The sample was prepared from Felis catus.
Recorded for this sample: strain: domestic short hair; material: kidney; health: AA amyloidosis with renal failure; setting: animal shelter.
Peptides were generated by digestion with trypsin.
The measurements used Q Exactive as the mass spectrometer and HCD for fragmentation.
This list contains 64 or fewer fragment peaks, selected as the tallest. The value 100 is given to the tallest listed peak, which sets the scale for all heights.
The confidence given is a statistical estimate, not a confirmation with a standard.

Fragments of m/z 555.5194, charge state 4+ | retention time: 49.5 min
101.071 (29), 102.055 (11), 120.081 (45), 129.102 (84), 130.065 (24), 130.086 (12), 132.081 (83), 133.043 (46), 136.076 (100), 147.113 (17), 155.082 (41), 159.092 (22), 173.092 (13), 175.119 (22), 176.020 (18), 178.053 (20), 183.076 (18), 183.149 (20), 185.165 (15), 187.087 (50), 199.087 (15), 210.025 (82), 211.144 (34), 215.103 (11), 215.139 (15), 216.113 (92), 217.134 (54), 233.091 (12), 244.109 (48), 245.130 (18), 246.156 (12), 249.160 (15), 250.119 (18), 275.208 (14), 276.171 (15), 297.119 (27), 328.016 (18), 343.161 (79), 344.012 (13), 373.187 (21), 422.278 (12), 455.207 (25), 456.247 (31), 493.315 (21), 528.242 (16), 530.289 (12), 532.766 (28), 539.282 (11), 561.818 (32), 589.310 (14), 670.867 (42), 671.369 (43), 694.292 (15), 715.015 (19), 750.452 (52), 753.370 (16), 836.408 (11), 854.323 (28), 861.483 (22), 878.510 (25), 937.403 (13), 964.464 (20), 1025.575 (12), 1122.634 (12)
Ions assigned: y1 = 147.113, y2 = 275.208, y3 = 422.278, y4 = 493.315, y7 = 750.452, y8 = 878.510, y9 = 1025.575, y10 = 1122.634, y10^2 = 561.818, b2 = 244.109, b8 = 937.403, y1-H2O = 129.102, y1-NH3 = 130.086, y8-NH3 = 861.483, a2 = 216.113, int PFQ = 373.187, imm(Q) = 101.071, imm(E) = 102.055, imm(F) = 120.081, imm(C(cam)) = 133.043, imm(W) = 159.092
Top hit: GWGPHC(cam)EIC(cam)PFQGTVAFKK 0.99
Calculated monoisotopic mass: 2218.0452 Da; Mass error: +1.5 ppm; Matched intensity: 35%; Bonds covered: 10 of 18; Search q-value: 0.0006